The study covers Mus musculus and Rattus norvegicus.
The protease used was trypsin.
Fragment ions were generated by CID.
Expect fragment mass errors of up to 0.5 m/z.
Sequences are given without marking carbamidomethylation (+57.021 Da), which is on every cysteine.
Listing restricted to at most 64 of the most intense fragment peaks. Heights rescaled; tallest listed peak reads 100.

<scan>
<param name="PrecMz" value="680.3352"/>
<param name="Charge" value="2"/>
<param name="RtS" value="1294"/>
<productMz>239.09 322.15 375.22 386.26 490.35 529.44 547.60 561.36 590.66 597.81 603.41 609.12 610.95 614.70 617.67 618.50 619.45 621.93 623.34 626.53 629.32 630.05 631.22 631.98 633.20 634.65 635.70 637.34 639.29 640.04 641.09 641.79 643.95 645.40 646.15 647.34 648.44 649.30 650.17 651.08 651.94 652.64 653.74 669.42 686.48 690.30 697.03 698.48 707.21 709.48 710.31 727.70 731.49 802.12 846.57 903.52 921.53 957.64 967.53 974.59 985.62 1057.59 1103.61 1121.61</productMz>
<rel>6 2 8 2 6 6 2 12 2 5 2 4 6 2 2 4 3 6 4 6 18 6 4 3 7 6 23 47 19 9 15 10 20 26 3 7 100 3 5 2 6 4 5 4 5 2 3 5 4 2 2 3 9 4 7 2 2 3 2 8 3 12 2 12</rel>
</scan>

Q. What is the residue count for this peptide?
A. The peptide is 11 residues long.

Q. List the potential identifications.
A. {"THM[Oxidation]QDLKDVTR": "very high"}

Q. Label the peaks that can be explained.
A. b2 239.09, y3 375.22, b3 386.26, y4 490.35, y9 2+ 561.36, y5 618.50, b5 629.32, y10 2+ 630.05, y6 731.49, y7 846.57, b8-H2O 967.53, y8 974.59, b8 985.62, y9-H2O 1103.61, y9 1121.61

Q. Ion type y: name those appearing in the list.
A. y3, y4, y5, y6, y7, y8, y9 and y10.